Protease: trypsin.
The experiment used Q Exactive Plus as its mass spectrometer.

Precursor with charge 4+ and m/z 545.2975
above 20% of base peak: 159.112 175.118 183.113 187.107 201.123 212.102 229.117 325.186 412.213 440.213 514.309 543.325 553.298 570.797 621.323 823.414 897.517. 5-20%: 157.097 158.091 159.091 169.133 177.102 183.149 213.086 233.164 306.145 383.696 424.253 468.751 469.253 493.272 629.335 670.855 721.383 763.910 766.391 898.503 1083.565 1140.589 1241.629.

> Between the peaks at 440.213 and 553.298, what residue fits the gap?
The two peaks differ by 113.085; this matches leucine or isoleucine (L/I), residue mass 113.084.

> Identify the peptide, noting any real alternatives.
1. IDPNIVSVVTGFIGHDPNKR - 99%

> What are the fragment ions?
175.12: y1; 514.31: y4; 629.34: y5; 766.39: y6; 383.70: y6++; 823.41: y7; 412.21: y7++; 468.75: y8++; 1083.57: y9; 1140.59: y10; 570.80: y10++; 1241.63: y11; 621.32: y11++; 670.86: y12++; 763.91: y14++; 229.12: b2; 440.21: b4; 553.30: b5; 158.09: y1-NH3; 721.38: b7-H2O; 201.12: a2; 159.11: internal-VS-CO; 187.11: internal-VS; 212.10: internal-PN; 213.09: internal-DP; 306.15: internal-TGF; 325.19: internal-PNI; 424.25: internal-PNIV

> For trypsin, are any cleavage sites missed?
1, namely after K19.